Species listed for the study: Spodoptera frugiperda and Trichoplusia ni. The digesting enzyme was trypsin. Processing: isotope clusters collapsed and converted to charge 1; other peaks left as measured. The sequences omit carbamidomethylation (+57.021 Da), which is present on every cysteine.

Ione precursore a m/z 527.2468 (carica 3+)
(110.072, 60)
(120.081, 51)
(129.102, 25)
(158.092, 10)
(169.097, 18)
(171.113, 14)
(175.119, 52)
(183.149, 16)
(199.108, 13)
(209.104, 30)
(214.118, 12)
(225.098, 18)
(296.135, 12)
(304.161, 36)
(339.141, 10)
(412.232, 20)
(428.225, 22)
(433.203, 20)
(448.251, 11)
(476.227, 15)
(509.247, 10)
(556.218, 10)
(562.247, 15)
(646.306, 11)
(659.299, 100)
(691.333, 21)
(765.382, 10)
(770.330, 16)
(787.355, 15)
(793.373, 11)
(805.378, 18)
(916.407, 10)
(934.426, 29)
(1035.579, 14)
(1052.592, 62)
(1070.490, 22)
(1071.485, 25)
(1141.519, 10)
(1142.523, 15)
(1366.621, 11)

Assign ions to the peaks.
175.119 is y1+; 304.161 is y2+; 433.203 is y3+; 562.247 is y4+; 659.299 is y5+; 787.355 is y6+; 934.426 is y7+; 1071.485 is y8+; 1142.523 is y9+; 1366.621 is y11+; 214.118 is b2+; 509.247 is b5+; 646.306 is b6+; 793.373 is b7+; 158.092 is y1-NH3+; 770.330 is y6-NH3+; 916.407 is y7-H2O+; 765.382 is a7+; 209.104 is internal HA; 225.098 is internal SH; 296.135 is internal SHA; 339.141 is internal NSH; 110.072 is immonium H; 120.081 is immonium F

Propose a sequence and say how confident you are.
VNSHAHFQPEEER
Reliability: 0.99

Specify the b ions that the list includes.
b2, b5, b6 and b7.

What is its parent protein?
glutamine--fructose-6-phosphate transaminase (isomerizing) (LOC118262315, A0A9R0CU65, Spodoptera frugiperda), residues 234 to 246 (not unique: other genes encoding it, 2).